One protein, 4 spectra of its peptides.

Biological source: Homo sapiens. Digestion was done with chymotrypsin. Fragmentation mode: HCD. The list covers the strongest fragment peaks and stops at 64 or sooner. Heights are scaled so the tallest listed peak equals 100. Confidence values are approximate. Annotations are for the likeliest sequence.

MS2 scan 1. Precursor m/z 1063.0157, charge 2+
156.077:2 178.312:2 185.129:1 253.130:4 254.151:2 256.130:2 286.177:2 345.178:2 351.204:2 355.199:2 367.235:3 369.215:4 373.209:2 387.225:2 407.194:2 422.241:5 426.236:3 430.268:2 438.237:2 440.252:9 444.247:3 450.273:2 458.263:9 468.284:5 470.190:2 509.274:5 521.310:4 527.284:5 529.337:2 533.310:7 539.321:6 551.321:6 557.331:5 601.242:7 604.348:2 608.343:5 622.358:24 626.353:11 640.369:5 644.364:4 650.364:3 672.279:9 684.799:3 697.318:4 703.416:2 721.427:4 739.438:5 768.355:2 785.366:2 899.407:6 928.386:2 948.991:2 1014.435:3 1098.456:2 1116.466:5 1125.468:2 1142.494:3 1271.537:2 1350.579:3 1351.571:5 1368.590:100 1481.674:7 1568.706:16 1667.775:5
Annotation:
y1 +H	156.08
y2 +P	253.13
y5 +C(cam)TS	601.24
y6 +A	672.28
y7 +I	785.37
y8 +N	899.41
y9 +D	1014.44
y10 +Q	1142.49
y11 +E	1271.54
y12 +P	1368.59
y12^2	684.80
y13 +I	1481.67
y14 +S	1568.71
y15 +V	1667.78
b2 +AL	185.13
b3 +T	286.18
b4 +T	387.23
b5 +A	458.26
b6 +V	557.33
b7 +S	644.36
y10-NH3	1125.47
y12-H2O	1350.58
y12-NH3	1351.57
b4-H2O	369.22
b5-H2O	440.25
b6-H2O	539.32
b7-H2O	626.35
b8-H2O	739.44
a5	430.27
a6	529.34
int(TTAV)	373.21
int(PEQD)	470.19
int(PEQDNI)	697.32
ID: ALTTAVSIPEQDNIAC(cam)TSPH
Estimated probability: 99%

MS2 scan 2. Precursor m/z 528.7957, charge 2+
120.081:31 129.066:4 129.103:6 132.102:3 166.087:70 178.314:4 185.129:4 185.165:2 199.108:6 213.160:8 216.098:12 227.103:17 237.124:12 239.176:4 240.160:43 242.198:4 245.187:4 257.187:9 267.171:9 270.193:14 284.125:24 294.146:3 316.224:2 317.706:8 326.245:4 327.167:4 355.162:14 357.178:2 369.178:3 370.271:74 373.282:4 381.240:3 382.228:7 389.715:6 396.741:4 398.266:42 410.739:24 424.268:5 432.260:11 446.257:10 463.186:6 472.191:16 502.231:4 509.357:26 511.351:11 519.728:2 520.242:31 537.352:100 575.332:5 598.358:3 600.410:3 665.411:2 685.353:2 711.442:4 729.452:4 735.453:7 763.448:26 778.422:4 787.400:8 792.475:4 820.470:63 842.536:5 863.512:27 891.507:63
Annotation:
y1 +F	166.09
y2 +A	237.12
y3 +G	294.15
y5 +PE	520.24
y8 +PGL	787.40
b2 +RL	270.19
b4 +PG	424.27
b5 +L	537.35
b6^2 +P	317.71
b7 +E	763.45
b7^2	382.23
b8 +G	820.47
b8^2	410.74
b9 +A	891.51
b9^2	446.26
y5-H2O	502.23
a2	242.20
a5	509.36
a7	735.45
a8	792.48
a9	863.51
int(GA)	129.07
int(PE-CO)	199.11
int(PE)	227.10
int(PEG)	284.13
int(PEGA)	355.16
immonium F	120.08
ID: RLPGLPEGAF
Estimated probability: 99%

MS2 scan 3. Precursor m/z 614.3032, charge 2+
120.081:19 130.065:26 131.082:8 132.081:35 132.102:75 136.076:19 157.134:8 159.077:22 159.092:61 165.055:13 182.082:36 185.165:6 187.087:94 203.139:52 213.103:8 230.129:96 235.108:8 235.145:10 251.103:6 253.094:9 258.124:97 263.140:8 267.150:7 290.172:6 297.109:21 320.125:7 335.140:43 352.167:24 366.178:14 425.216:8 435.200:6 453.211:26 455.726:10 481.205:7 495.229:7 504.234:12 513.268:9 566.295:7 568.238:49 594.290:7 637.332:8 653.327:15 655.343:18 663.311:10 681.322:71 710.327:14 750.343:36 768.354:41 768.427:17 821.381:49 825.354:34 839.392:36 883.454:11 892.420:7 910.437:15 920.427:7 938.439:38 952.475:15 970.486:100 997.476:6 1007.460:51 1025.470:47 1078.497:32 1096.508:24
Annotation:
y1 +L	132.10
y2 +A	203.14
y3 +S	290.17
y6 +HN(deam)L	655.34
y7 +L	768.43
y8 +D	883.45
y9 +S	970.49
b2 +AW	258.12
b6	710.33
b7 +N(deam)	825.35
b8 +L	938.44
b9 +S	1025.47
b10 +A	1096.51
y6-H2O	637.33
y9-H2O	952.48
b8-H2O	920.43
b9-H2O	1007.46
b9-H2O^2	504.23
b10-H2O	1078.50
a2	230.13
a9	997.48
int(SA-CO)	131.08
int(SA)	159.08
int(HN(deam))	253.09
int(DLH)	366.18
int(SDLH)	453.21
int(DLHN(deam))	481.21
immonium W	159.09
ID: AWSDLHN(deam)LSAL
Estimated probability: 99%

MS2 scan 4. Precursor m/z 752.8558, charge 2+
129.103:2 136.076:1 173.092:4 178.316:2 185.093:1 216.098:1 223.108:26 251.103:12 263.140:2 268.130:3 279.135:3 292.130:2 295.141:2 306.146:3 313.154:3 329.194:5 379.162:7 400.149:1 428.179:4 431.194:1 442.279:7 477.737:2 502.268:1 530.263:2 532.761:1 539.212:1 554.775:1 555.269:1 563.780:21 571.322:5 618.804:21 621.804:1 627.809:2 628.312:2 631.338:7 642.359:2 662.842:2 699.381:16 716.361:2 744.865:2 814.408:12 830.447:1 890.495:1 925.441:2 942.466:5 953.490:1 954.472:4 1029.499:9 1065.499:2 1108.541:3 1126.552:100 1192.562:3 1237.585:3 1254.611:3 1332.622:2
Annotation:
y2 +PG	173.09
y3 +R	329.19
y4 +L	442.28
y5 +E	571.32
y6 +A	642.36
y7 +G	699.38
y8 +D	814.41
y9 +Q	942.47
y10 +S	1029.50
y11 +P	1126.55
y11^2	563.78
y12 +Q	1254.61
y12^2	627.81
b2 +SY	251.10
b3 +Q	379.16
b12	1332.62
y9-NH3	925.44
y11-H2O	1108.54
y11-H2O^2	554.78
y11-NH3^2	555.27
y12-NH3	1237.59
y12-H2O^2	618.80
a2	223.11
int(PS)	185.09
int(SQ)	216.10
int(YQ)	292.13
int(QPS-H2O)	295.14
int(QPS)	313.15
int(PSQD)	428.18
immonium Y	136.08
y12^2 M+1	628.31
ID: SYQPSQDGAELRPG
Estimated probability: 99%

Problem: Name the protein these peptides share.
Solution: Immunoglobulin superfamily containing leucine-rich repeat protein (ISLR, O14498).

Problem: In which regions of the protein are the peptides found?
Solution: RLPGLPEGAF (61-70), AWSDLHNLSAL (114-124), ALTTAVSIPEQDNIACTSPH (195-214), SYQPSQDGAELRPG (237-250).

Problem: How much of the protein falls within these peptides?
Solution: Residues covered: 55; residues in the protein: 428; coverage: 13%.